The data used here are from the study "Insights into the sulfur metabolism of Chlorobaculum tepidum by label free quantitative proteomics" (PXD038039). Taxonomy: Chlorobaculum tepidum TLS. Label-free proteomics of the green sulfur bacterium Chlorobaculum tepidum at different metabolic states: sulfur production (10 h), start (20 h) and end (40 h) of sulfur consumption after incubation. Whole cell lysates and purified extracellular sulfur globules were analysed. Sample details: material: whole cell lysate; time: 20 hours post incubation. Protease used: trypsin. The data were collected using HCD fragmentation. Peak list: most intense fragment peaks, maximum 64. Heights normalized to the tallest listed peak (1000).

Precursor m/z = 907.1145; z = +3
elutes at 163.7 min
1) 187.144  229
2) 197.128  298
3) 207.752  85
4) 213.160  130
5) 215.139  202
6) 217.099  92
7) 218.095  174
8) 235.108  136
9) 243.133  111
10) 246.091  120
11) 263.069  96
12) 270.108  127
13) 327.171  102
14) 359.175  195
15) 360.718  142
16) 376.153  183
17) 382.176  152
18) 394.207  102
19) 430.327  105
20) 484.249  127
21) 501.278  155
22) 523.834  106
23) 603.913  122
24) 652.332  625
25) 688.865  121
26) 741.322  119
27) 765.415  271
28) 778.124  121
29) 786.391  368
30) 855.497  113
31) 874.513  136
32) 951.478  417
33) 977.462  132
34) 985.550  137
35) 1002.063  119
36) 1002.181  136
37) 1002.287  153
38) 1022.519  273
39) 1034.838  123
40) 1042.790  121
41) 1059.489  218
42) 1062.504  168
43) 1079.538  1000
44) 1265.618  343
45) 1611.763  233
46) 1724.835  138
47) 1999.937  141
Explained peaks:
a2	187.144
b2-18	197.128
b2	215.139
internal EL	243.133
internal DM[+15.9949]	263.069
internal DM[+15.9949]L	376.153
y5	652.332
y6	765.415
y8	951.478
b8-18	977.462
y9	1022.519
y10-17	1062.504
y10	1079.538
y11	1265.618
y15	1611.763
y16	1724.835
Likeliest peptide: LTEYDM[+15.9949]LIIGTSTWGAGELPHGWR
Reliability: 0.90
Modified residues: oxidation on M6
Formula: C123H183N31O37S
Mass error: +3.9 ppm
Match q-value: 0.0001
Protein: Flavodoxin (fld, Q8KBP7)
Residues: 44-67
Organism: Chlorobaculum tepidum
Order taken from the database: L1-T2, E3-I8, G10-T13, G17-E18, P20-R24
Looks chimeric with: NMITGAAQMDGAILVVAGTDGPMPQTR/3 at m/z 905.78, with b2 246.091, b3 359.175, y4 501.278, y7 786.391, y10 1059.489